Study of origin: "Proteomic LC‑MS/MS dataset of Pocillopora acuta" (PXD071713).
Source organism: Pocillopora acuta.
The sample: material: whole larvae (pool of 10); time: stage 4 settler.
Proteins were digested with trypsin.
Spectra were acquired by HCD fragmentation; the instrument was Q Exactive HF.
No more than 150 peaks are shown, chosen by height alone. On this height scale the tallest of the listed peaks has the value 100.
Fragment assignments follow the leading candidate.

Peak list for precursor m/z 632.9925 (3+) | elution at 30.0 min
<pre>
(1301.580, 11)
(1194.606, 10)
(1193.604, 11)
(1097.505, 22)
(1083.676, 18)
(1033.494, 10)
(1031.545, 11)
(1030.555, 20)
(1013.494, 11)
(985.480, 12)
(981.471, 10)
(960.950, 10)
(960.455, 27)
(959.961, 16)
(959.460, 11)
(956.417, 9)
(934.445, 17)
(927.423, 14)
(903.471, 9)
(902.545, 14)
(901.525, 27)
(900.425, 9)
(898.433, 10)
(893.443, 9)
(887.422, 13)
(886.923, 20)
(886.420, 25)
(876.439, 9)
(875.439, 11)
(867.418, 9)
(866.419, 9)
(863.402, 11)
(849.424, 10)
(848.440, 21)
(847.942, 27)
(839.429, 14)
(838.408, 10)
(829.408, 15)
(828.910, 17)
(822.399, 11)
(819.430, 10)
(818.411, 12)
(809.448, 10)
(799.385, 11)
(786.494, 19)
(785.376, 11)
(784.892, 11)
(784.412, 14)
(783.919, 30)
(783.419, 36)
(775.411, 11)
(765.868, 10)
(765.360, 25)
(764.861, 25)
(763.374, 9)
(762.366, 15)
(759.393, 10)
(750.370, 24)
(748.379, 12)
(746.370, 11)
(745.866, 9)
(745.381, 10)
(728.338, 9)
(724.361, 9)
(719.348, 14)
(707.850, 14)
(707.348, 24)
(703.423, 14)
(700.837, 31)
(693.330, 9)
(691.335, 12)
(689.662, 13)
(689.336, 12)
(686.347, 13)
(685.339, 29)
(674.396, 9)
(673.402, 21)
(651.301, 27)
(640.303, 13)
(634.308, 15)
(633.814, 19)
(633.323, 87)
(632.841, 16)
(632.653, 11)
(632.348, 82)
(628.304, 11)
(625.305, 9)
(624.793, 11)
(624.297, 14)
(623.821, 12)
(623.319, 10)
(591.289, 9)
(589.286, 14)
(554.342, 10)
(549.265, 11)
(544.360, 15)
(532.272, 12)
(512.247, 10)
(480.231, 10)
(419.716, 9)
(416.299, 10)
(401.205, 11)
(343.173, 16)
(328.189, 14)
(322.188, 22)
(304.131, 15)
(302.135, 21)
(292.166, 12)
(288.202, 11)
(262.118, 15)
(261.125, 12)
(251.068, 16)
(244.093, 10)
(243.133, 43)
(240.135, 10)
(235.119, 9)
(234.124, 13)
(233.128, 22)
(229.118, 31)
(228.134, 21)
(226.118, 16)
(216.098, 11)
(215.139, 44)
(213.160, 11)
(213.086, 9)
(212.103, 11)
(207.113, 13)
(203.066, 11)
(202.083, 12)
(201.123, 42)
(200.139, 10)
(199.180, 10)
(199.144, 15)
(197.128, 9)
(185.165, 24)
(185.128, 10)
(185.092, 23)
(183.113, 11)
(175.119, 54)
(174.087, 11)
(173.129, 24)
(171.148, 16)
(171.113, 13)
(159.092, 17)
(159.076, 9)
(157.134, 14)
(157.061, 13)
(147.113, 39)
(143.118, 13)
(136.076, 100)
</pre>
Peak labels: 175.119 is y(1), 288.202 is y(2), 532.272 is y(4), 759.393 is y(6), 985.480 is y(8), 783.419 is y(13)²⁺, 847.942 is y(14)²⁺, 799.385 is b(7), 839.429 is y(14)-NH3²⁺, 185.092 is b(2)-H2O, 783.919 is y(13)²⁺+i, 848.440 is y(14)²⁺+i
Assignment: TTEPVRDLPENIDELR (very likely)
Modified residues: none
Theoretical neutral mass: 1895.9589 Da
Precursor mass error: -1.7 ppm
Neutral mass: 1895.956 Da
Another precursor seems to contribute: SDVVVVGFYADKESDAAK [z=3] - 147.113 is y(1), 203.066 is b(2), 302.135 is b(3), 401.205 is b(4), 748.379 is y(7), 934.445 is y(9), 1097.505 is y(10)